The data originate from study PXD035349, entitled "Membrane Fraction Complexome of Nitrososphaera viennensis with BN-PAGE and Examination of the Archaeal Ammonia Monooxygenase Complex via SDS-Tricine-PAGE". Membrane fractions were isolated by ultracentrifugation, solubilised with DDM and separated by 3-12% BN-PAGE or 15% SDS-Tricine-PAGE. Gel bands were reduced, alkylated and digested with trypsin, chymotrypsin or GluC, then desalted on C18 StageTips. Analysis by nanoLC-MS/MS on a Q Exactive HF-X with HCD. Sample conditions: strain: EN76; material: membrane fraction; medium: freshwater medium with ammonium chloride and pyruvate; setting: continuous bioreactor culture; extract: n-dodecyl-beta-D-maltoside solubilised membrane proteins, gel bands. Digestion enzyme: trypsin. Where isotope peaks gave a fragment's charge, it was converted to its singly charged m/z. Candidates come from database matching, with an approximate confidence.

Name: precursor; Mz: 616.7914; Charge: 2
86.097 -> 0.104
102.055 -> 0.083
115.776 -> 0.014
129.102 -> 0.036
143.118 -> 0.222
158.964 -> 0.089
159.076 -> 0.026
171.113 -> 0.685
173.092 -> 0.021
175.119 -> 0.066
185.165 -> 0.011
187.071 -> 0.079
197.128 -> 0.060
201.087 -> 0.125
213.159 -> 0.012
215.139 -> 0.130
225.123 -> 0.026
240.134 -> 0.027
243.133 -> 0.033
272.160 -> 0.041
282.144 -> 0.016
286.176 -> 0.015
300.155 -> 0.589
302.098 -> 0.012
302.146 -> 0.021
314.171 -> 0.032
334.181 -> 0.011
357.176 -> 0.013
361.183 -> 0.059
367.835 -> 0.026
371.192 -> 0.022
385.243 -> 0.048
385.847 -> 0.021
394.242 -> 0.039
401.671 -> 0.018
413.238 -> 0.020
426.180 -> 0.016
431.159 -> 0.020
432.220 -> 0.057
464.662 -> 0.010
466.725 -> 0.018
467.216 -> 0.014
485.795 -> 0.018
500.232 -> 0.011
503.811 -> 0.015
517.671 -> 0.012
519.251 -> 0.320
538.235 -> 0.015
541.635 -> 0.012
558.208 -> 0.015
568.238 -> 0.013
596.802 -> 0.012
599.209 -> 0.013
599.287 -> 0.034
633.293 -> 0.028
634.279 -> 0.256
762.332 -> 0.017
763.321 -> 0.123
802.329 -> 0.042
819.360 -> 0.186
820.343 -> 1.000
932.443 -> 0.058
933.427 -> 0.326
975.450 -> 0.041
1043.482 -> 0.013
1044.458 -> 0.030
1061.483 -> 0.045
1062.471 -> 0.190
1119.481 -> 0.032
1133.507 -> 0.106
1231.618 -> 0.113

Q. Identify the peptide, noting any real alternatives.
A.
1. VAEIGEN(+0.98)SAGER, 99%

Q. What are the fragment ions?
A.
- 820.343: y8
- 171.113: b2
- 300.155: b3
- 933.427: y9
- 519.251: y5
- 634.279: y6
- 143.118: a2
- 1062.471: y10
- 215.139: internal EI-CO
- 201.087: internal AE
- 763.321: y7
- 1133.507: y11
- 86.097: imm(L/I)
- 102.055: imm(E)
- 187.071: internal GE
- 175.119: y1
- 361.183: y3
- 432.220: y4
- 385.243: a4
- 802.329: y8-H2O
- 272.160: a3
- 243.133: internal EI
- 314.171: internal AEI
- 1044.458: y10-H2O
- 159.076: internal SA
- 225.123: internal EI-H2O
- 371.192: internal AEIG
- 173.092: internal AE-CO
- 413.238: b4
- 401.671: y8-H2O++
- 282.144: b3-H2O
- 467.216: y9++
- 302.098: internal GEN(+0.98)

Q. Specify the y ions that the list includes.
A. y1, y3, y4, y5, y6, y7, y8, y9, y10 and y11.